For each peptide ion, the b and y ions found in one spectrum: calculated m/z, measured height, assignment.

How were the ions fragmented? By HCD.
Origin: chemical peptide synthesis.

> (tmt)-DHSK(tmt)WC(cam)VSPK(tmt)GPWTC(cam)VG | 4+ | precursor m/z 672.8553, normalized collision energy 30
BEGIN PEAKS
175.108=40.0 <y2>
285.148=5.0 <b3++>
335.138=19.0 <y3>
345.197=26.0 <b1>
371.547=8.0 <b5+++>
424.890=29.0 <b6+++>
436.186=11.0 <y4>
457.913=24.0 <b7+++>
463.777=34.0 <b4++>
482.256=10.0 <b2>
486.924=56.0 <b8+++>
556.816=18.0 <b5++>
636.832=25.0 <b6++>
638.361=99.0 <b10+++>
657.368=100.0 <b11+++>
686.366=36.0 <b7++>
729.882=41.0 <b8++>
751.745=45.0 <b13+++>
785.428=39.0 <b14+++>
838.771=21.0 <b15+++>
1230.650=6.0 <y9>
END PEAKS

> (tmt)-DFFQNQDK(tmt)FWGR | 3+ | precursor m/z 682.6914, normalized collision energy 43
BEGIN PEAKS
175.119=48.0 <y1>
232.140=24.0 <y2>
345.197=100.0 <b1>
418.220=17.0 <y3>
461.777=39.0 <y5++>
492.266=65.0 <b2>
519.290=2.0 <y6++>
565.288=12.0 <y4>
583.319=2.0 <y7++>
639.334=32.0 <b3>
640.341=11.0 <y8++>
704.370=2.0 <y9++>
741.393=5.0 <b8++>
767.393=20.0 <b4>
777.904=3.0 <y10++>
814.927=2.0 <b9++>
851.439=5.0 <y11++>
881.435=8.0 <b5>
922.546=6.0 <y5>
936.478=5.0 <b11++>
1009.494=3.0 <b6>
1037.573=3.0 <y6>
1124.521=11.0 <b7>
1165.632=1.0 <y7>
1279.674=3.0 <y8>
END PEAKS

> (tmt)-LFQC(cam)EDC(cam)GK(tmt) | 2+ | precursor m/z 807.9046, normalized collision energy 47
BEGIN PEAKS
343.254=100.0 <b1>
376.276=17.0 <y1>
433.297=21.0 <y2>
490.323=32.0 <b2>
593.328=27.0 <y3>
618.381=16.0 <b3>
708.355=8.0 <y4>
778.412=2.0 <b4>
837.397=4.0 <y5>
907.455=2.0 <b5>
997.428=4.0 <y6>
END PEAKS

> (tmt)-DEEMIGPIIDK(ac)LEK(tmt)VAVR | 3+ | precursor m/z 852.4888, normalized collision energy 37
BEGIN PEAKS
175.119=53.0 <y1>
274.187=8.0 <y2>
401.279=25.0 <y5++>
444.293=13.0 <y4>
465.800=7.0 <y6++>
474.240=24.0 <b2>
522.342=8.0 <y7++>
603.282=58.0 <b3>
607.395=100.0 <y8++>
664.909=10.0 <y9++>
721.451=10.0 <y10++>
734.323=82.0 <b4>
801.551=10.0 <y5>
826.519=17.0 <y12++>
847.407=59.0 <b5>
855.030=28.0 <y13++>
904.428=72.0 <b6>
911.572=7.0 <y14++>
930.593=18.0 <y6>
977.092=6.0 <y15++>
1041.613=3.0 <y16++>
1043.677=12.0 <y7>
1106.121=5.0 <b15++>
1114.565=14.0 <b8>
1141.640=5.0 <b16++>
1191.174=11.0 <b17++>
1213.783=12.0 <y8>
1227.649=3.0 <b9>
1328.810=17.0 <y9>
1342.676=14.0 <b10>
1441.894=9.0 <y10>
1652.031=4.0 <y12>
1709.052=8.0 <y13>
END PEAKS

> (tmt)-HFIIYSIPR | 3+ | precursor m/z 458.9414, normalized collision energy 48
BEGIN PEAKS
175.119=16.0 <y1>
184.118=5.0 <b1++>
257.652=2.0 <b2++>
272.172=19.0 <y2>
318.179=1.0 <y5++>
367.229=100.0 <b1>
385.256=3.0 <y3>
472.288=13.0 <y4>
514.298=33.0 <b2>
627.382=4.0 <b3>
635.351=9.0 <y5>
748.435=2.0 <y6>
END PEAKS

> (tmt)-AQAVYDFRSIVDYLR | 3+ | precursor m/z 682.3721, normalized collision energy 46
BEGIN PEAKS
175.119=100.0 <y1>
288.203=8.0 <y2>
301.207=38.0 <b1>
429.266=65.0 <b2>
451.266=85.0 <y3>
500.303=74.0 <b3>
511.293=2.0 <y8++>
566.293=12.0 <y4>
584.827=24.0 <y9++>
590.819=3.0 <b8++>
599.371=36.0 <b4>
665.362=14.0 <y5>
690.877=1.0 <b10++>
762.435=9.0 <b5>
778.446=7.0 <y6>
797.925=9.0 <b12++>
865.478=21.0 <y7>
877.462=26.0 <b6>
879.457=1.0 <b13++>
1024.530=2.0 <b7>
END PEAKS

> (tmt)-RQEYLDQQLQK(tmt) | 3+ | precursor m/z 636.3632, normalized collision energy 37
BEGIN PEAKS
193.639=1.0 <b1++>
252.671=1.0 <y2++>
257.669=2.0 <b2++>
322.190=16.0 <b3++>
376.276=29.0 <y1>
386.271=3.0 <b1>
403.722=9.0 <b4++>
460.264=7.0 <b5++>
504.334=38.0 <y2>
514.330=1.0 <b2>
517.777=100.0 <b6++>
581.806=17.0 <b7++>
617.418=24.0 <y3>
643.372=3.0 <b3>
645.836=21.0 <b8++>
702.378=4.0 <b9++>
745.477=6.0 <y4>
766.407=2.0 <b10++>
806.436=3.0 <b4>
873.536=7.0 <y5>
919.520=2.0 <b5>
988.562=2.0 <y6>
1034.547=10.0 <b6>
1162.605=3.0 <b7>
1290.664=2.0 <b8>
END PEAKS

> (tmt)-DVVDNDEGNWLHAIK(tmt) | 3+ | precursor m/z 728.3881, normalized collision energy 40
BEGIN PEAKS
345.197=45.0 <b1>
349.232=24.0 <y4++>
376.276=83.0 <y1>
405.774=1.0 <y5++>
444.266=47.0 <b2>
489.360=81.0 <y2>
543.334=53.0 <b3>
560.397=100.0 <y3>
658.361=60.0 <b4>
697.456=52.0 <y4>
772.404=17.0 <b5>
810.540=10.0 <y5>
887.431=48.0 <b6>
996.619=1.0 <y6>
1016.473=14.0 <b7>
1073.495=16.0 <b8>
1187.538=38.0 <b9>
1373.617=4.0 <b10>
1486.701=1.0 <b11>
END PEAKS

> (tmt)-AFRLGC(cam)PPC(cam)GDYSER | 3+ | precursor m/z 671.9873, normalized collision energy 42
BEGIN PEAKS
175.119=100.0 <y1>
301.207=30.0 <b1>
302.692=21.0 <b3++>
304.162=6.0 <y2>
359.234=2.0 <b4++>
387.745=9.0 <b5++>
391.194=9.0 <y3>
443.672=1.0 <y7++>
448.276=19.0 <b2>
467.760=41.0 <b6++>
492.198=17.0 <y8++>
516.287=18.0 <b7++>
540.724=18.0 <y9++>
554.257=90.0 <y4>
564.813=4.0 <b8++>
604.377=4.0 <b3>
644.828=7.0 <b9++>
669.284=3.0 <y5>
673.339=4.0 <b10++>
726.305=16.0 <y6>
730.852=59.0 <b11++>
774.482=7.0 <b5>
812.384=3.0 <b12++>
857.377=1.0 <y14++>
886.336=20.0 <y7>
920.421=2.0 <b14++>
934.513=3.0 <b6>
983.389=31.0 <y8>
1080.442=21.0 <y9>
1240.472=1.0 <y10>
1297.494=5.0 <y11>
1410.578=3.0 <y12>
1460.698=2.0 <b11>
END PEAKS

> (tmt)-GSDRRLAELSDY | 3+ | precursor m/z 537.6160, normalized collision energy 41
BEGIN PEAKS
182.081=70.0 <y1>
287.192=6.7 <b1>
297.108=16.7 <y2>
323.180=6.7 <b4++>
374.224=6.7 <b2>
401.230=10.0 <b5++>
457.772=6.7 <b6++>
489.251=100.0 <b3>
493.291=13.3 <b7++>
557.812=46.7 <b8++>
561.799=10.0 <y9++>
614.354=8.3 <b9++>
657.870=10.0 <b10++>
715.383=11.7 <b11++>
1114.617=3.3 <b8>
END PEAKS

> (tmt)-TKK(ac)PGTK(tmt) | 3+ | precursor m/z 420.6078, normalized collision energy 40
BEGIN PEAKS
315.213=19.0 <b3++>
316.202=10.0 <y4++>
376.276=41.0 <y1>
459.313=100.0 <b2>
477.323=42.0 <y2>
534.345=70.0 <y3>
629.418=11.0 <b3>
631.398=86.0 <y4>
END PEAKS

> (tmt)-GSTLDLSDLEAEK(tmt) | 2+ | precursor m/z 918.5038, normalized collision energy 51
BEGIN PEAKS
287.192=54.0 <b1>
374.224=68.0 <b2>
376.276=33.0 <y1>
475.271=62.0 <b3>
505.318=10.0 <y2>
576.355=9.0 <y3>
588.355=20.0 <b4>
703.382=100.0 <b5>
705.398=2.0 <y4>
816.466=4.0 <b6>
818.482=2.0 <y5>
903.498=3.0 <b7>
1018.525=12.0 <b8>
END PEAKS